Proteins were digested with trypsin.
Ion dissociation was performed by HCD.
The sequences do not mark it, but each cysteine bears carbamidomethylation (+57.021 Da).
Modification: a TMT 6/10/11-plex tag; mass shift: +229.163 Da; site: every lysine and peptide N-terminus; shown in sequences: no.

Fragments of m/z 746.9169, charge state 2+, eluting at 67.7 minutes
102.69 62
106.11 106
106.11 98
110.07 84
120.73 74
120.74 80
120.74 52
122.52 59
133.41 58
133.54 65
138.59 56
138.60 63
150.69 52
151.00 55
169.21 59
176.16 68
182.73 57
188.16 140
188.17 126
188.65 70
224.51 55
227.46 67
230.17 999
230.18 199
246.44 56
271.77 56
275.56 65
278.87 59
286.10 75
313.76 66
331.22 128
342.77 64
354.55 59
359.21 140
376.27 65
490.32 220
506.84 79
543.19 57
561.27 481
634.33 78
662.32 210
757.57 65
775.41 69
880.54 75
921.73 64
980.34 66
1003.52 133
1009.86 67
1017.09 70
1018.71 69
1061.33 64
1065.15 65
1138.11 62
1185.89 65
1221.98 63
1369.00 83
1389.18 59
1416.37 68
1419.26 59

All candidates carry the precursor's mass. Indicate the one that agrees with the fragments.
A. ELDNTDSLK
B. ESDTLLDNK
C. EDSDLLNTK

The answer is B. For the b and y ions, the match counts are 2 for A, 7 for B and 3 for C.

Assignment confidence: 0.99
Labelled peaks: 230.17 -> intact tag; 331.22 -> a1; 359.21 -> b1; 376.27 -> y1; 490.32 -> y2; 561.27 -> b3; 634.33 -> a4; 662.32 -> b4; 775.41 -> b5; 1003.52 -> b7